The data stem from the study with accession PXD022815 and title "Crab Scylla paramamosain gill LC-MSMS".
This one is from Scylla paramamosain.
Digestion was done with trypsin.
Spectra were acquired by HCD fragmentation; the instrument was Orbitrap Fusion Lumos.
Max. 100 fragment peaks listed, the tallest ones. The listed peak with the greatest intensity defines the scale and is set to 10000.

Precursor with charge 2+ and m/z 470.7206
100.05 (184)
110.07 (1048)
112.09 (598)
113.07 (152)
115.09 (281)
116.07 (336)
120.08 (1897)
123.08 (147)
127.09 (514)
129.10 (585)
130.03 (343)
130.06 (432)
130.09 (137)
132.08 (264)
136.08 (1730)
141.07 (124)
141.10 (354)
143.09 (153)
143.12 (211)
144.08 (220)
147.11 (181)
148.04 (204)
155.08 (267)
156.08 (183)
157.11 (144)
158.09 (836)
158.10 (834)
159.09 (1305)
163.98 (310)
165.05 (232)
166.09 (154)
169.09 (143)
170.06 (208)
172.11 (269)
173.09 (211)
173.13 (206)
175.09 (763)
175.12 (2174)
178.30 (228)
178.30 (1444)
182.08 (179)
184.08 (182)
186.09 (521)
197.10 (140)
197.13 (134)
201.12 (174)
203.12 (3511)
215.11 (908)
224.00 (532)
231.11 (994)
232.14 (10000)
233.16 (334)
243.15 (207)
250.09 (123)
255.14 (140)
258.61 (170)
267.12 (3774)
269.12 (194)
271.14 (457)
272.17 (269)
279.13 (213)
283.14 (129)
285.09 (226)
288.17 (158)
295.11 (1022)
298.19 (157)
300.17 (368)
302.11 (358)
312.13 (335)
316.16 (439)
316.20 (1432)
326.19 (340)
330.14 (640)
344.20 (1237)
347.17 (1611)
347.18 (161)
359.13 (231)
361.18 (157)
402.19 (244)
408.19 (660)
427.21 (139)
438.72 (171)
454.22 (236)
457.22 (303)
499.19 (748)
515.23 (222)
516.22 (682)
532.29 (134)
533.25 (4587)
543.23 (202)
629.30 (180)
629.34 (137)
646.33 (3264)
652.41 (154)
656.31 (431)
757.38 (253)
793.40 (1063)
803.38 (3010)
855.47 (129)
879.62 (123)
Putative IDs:
#1 M(+15.99)FIWDGR (confidence 99%)
Chemical formula: C43H61N11O11S
Monoisotopic mass: 939.4273 Da
Mass error: -0.7 ppm
Explained intensity: 57%
Bond coverage: 6 of 6
Organism: Scylla paramamosain
Order not shown by the fragments: none
Fragment matches: y1+ (175.12) | y2+ (232.14) | y3+ (347.17) | y4+ (533.25) | y5+ (646.33) | y6+ (793.40) | b2+ (295.11) | b3+ (408.19) | y1-H2O+ (157.11) | y1-NH3+ (158.09) | y2-NH3+ (215.11) | y3-NH3+ (330.14) | y4-H2O+ (515.23) | y4-NH3+ (516.22) | y4-NH3++ (258.61) | y5-NH3+ (629.30) | b2-CH4SO+ (231.11) | b3-CH4SO+ (344.20) | a2+ (267.12) | prec-CH4SO++ (438.72) | int. IW-CO (272.17) | int. IW (300.17) | int. WD (302.11) | int. WDG (359.13) | immonium R-NH3 (112.09) | immonium F (120.08) | immonium W (159.09)